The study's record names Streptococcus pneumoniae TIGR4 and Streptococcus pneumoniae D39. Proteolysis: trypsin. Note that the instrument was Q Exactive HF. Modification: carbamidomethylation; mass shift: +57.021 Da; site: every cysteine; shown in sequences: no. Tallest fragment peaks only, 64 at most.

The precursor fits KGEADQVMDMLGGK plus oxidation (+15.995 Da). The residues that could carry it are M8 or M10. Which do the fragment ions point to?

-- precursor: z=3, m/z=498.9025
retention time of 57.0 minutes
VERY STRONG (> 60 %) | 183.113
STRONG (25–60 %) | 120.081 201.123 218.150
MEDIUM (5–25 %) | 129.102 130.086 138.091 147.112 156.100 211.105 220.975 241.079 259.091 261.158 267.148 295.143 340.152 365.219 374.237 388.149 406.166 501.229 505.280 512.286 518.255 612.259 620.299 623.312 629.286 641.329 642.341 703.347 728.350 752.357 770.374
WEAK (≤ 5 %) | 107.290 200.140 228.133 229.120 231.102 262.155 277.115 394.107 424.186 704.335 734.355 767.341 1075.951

The fragment evidence, y5 at 505.280 and y6 at 620.299, agrees with M8 but not with M10. The location is M8: KGEADQVM[+15.9949]DMLGGK.

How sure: confident
Annotated peaks: 129.102 = y1-H2O, 147.112 = y1, 261.158 = y3, 130.086 = y1-NH3, 703.347 = y7-CH4SO, 629.286 = b6, 374.237 = y4, 620.299 = y6, 501.229 = b5, 728.350 = b7, 505.280 = y5, 612.259 = b6-NH3, 767.341 = y7
Probably co-isolated: EVEEFFAK, charge 2, m/z 499.75; its peaks: 218.150 = y2, 365.219 = y3, 512.286 = y4, 641.329 = y5, 770.374 = y6